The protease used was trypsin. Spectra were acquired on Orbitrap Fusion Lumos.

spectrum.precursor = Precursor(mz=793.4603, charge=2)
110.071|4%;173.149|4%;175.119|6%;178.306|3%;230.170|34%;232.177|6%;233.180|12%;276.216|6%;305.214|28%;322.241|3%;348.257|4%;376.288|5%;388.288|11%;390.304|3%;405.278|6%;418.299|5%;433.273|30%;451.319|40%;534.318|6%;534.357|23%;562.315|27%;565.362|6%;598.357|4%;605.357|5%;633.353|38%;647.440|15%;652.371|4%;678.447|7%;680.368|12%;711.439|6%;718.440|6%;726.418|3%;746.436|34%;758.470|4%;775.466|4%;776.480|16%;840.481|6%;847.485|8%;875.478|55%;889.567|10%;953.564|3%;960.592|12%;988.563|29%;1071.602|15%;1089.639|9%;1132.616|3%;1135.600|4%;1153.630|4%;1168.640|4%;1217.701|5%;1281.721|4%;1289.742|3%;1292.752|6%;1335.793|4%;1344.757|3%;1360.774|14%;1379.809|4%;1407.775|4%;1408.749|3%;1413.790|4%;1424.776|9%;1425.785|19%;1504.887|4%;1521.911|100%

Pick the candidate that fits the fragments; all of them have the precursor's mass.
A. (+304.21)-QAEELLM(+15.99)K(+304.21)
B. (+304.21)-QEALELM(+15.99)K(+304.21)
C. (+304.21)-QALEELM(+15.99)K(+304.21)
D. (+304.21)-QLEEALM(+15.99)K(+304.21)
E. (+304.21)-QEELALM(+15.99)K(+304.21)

Result: B, (+304.21)-QEALELM(+15.99)K(+304.21). Ion types: b and y; matched: 10 for A, 12 for B, 10 for C, 8 for D and 9 for E.

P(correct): 99%
Peak labels: 451.319: y1, 598.357: y2, 711.439: y3, 840.481: y4, 953.564: y5, 433.273: b1, 562.315: b2, 633.353: b3, 746.436: b4, 875.478: b5, 988.563: b6, 1135.600: b7, 534.357: y2-CH4SO, 647.440: y3-CH4SO, 776.480: y4-CH4SO, 889.567: y5-CH4SO, 1071.602: b7-CH4SO, 405.278: a1, 534.318: a2, 605.357: a3, 718.440: a4, 847.485: a5, 305.214: tag ion